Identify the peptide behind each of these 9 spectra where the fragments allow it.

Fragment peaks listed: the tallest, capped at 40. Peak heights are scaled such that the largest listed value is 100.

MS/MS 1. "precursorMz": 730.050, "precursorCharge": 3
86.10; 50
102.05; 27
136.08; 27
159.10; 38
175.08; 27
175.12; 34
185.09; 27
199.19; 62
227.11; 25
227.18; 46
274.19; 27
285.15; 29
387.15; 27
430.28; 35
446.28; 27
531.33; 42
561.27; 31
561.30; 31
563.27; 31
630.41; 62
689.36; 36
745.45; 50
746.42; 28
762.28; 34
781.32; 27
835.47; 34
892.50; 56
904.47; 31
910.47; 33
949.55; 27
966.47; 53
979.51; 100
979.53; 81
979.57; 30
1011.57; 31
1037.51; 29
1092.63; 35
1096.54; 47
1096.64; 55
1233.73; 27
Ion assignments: 175.12 -> y1; 274.19 -> y2; 430.28 -> y4; 531.33 -> y5; 630.41 -> y6; 745.45 -> y7; 892.50 -> y8; 979.53 -> y9; 1092.63 -> y10; 227.18 -> b2; 910.47 -> b9; 1096.54 -> b10; 199.19 -> a2; 86.10 -> immonium L/I
Ranked matches: {"LLAPSDSPEWLSFDVTGVVR": "90%"}
Elemental formula: C100H154N24O31; Monoisotopic mass: 2187.1212 Da; Share of listed intensity explained: 43%; Source protein: Transforming growth factor beta-1 proprotein (TGFB1, P01137)

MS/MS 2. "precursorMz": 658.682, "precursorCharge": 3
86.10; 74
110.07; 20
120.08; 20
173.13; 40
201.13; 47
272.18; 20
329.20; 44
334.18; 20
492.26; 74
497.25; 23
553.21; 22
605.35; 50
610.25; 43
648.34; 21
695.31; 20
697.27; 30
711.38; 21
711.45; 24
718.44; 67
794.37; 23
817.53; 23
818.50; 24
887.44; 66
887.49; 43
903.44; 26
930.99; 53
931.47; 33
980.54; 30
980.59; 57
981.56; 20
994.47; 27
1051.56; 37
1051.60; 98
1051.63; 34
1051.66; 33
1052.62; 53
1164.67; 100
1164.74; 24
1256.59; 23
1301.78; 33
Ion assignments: 492.26 -> y4; 605.35 -> y5; 718.44 -> y6; 980.54 -> y8; 1051.60 -> y9; 1164.67 -> y10; 887.44 -> y16++; 201.13 -> b2; 994.47 -> b10; 1256.59 -> b12; 173.13 -> a2; 334.18 -> int AYV; 86.10 -> immonium L/I; 110.07 -> immonium H
Ranked matches: {"LSGGGDWHIAYVLLYGPR": "90%"}
Elemental formula: C93H136N24O24; Monoisotopic mass: 1973.0159 Da; Share of listed intensity explained: 48%; Source protein: Ubiquitin carboxyl-terminal hydrolase 14 (USP14, P54578)

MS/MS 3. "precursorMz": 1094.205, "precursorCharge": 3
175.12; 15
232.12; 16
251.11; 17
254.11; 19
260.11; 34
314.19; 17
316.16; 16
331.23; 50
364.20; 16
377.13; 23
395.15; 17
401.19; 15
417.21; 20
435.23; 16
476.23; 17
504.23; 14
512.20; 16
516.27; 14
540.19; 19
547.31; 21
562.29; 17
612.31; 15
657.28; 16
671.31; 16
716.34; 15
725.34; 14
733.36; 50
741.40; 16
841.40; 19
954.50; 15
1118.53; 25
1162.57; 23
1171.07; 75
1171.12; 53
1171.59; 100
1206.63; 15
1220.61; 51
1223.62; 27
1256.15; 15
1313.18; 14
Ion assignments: 175.12 -> y1; 331.23 -> y2; 547.31 -> y4; 733.36 -> y6; 1223.62 -> y10; 612.31 -> y10++; 1171.07 -> y21++; 1220.61 -> y22++; 1256.15 -> y23++; 260.11 -> b2; 657.28 -> b5; 841.40 -> b7; 314.19 -> y2-NH3; 716.34 -> y6-NH3; 1162.57 -> y21-NH3++
Ranked matches: {"VC(cam)FSYIAVPSSYSPTVALDYVLDADTDRR": "90%"}
Elemental formula: C146H222N36O48S; Monoisotopic mass: 3279.5758 Da; Share of listed intensity explained: 45%; Source protein: Integrin alpha-7 (ITGA7, Q13683)

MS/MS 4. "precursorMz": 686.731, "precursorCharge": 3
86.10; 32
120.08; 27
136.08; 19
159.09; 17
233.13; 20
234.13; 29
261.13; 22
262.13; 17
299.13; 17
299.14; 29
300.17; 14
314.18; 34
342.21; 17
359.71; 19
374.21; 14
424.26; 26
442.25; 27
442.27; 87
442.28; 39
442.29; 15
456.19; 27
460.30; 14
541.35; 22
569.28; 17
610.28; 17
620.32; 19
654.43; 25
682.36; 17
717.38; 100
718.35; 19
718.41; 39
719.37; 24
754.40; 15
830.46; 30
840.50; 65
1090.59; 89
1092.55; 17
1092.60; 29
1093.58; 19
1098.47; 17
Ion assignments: 442.27 -> y4; 654.43 -> y6; 840.50 -> y7; 424.26 -> y4-H2O; 299.14 -> a2; 86.10 -> immonium L/I; 159.09 -> immonium W
Ranked matches: {"YYELLLVNPIWLVPPTK": "60%"}

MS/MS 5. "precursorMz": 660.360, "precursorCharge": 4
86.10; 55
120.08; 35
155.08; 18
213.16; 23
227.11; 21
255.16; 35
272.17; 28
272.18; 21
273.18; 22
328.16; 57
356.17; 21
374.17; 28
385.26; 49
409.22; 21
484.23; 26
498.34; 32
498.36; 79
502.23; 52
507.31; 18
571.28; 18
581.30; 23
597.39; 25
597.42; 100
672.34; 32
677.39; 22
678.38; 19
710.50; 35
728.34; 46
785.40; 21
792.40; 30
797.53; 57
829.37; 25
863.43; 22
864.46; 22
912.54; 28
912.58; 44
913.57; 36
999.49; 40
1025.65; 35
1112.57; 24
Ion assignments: 272.17 -> y2; 385.26 -> y3; 498.34 -> y4; 710.50 -> y6; 797.53 -> y7; 912.54 -> y8; 1025.65 -> y9; 374.17 -> b5; 502.23 -> b6; 728.34 -> b8; 829.37 -> b9; 484.23 -> b6-H2O; 86.10 -> immonium L/I
Ranked matches: {"TGGSAQPETPYSGPGLLIDSLVLLPR": "90%"}
Elemental formula: C118H192N30O38; Monoisotopic mass: 2637.4014 Da; Share of listed intensity explained: 37%; Source protein: Laminin subunit beta-2 (LAMB2, P55268)

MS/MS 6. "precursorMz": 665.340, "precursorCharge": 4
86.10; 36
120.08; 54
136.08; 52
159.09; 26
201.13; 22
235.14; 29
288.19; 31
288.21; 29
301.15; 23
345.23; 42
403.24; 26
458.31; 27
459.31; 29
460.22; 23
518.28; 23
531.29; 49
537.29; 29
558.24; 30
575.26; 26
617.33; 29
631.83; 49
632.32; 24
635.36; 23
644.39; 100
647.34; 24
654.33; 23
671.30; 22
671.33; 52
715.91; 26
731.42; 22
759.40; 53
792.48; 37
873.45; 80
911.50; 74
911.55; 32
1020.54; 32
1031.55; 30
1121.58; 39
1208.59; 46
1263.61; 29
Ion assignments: 403.24 -> y3; 531.29 -> y4; 644.39 -> y5; 759.40 -> y6; 873.45 -> y7; 1121.58 -> y9; 1208.59 -> y10; 575.26 -> b6; 558.24 -> b6-NH3; 301.15 -> int TAQ; 120.08 -> immonium F; 136.08 -> immonium Y
Ranked matches: {"NGQGFALVYSITAQSTFNDLQDLR": "60%"}

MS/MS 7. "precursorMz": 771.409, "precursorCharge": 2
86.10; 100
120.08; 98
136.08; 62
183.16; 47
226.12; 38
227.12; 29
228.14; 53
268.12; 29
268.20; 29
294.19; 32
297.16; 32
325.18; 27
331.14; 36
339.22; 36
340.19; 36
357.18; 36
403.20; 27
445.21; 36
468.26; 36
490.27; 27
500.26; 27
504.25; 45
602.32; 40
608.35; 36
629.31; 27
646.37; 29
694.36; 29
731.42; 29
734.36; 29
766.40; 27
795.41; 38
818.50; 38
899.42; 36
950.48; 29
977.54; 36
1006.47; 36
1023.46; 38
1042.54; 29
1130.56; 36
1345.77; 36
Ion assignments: none
Ranked matches: no peptide assigned

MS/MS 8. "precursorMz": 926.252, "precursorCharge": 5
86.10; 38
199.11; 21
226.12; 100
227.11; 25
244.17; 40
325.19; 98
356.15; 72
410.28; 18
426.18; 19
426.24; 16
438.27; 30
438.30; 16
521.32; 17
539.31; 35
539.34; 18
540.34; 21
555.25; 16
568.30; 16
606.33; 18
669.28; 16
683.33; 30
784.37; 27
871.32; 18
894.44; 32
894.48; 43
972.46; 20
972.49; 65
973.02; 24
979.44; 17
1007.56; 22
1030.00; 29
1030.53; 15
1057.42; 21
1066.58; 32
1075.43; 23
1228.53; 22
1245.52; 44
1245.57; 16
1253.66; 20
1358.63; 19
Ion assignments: none
Ranked matches: no reliable match

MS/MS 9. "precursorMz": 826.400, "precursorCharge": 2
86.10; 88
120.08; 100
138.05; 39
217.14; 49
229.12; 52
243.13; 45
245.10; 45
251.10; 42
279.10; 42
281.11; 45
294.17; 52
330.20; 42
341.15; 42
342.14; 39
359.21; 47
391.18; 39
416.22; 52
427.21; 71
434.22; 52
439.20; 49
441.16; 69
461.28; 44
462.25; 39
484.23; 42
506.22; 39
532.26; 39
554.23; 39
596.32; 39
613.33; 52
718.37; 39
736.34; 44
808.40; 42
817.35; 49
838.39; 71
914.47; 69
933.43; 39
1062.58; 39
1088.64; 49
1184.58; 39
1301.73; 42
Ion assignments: none
Ranked matches: none found

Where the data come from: The sample analysed here came from Homo sapiens. The proteins were cleaved with trypsin. Note that the instrument was TripleTOF 5600.